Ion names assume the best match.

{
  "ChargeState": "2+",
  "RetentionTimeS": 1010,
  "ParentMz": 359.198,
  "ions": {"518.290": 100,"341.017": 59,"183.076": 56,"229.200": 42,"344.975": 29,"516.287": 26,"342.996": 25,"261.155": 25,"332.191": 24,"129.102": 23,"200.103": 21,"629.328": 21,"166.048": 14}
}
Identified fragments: y2+ +NK (261.16), y3+ +A (332.19), y5+ +SV (518.29), b2+ +AQ (200.10), y1-H2O+ (129.10), y6-NH3+ (629.33), b2-NH3+ (183.08)
Best match: AQSVANK
Conf.: 95%
Calculated monoisotopic mass: 716.3817 Da; Matched intensity: 58%; Backbone bonds with an ion: 3 of 6; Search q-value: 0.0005; Protein: protein-N(pi)-phosphohistidine--D-fructose phosphotransferase (VC_1826, Q9KR21); Precursor neutral mass: 716.381 Da; Residues the ladder does not order: A1-Q2, S3-V4, N6-K7

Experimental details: The sample under study is from Vibrio cholerae O1 biovar El Tor str. N16961. Sample conditions: material: cell lysate immunoprecipitate; genotype: wild type with SPA-tagged vcdP over-expression plasmid; treatment: anti-FLAG pull-down; medium: LB; time: mid-log phase. Protease: trypsin. The spectra come from Q Exactive Plus, and fragmentation was by HCD.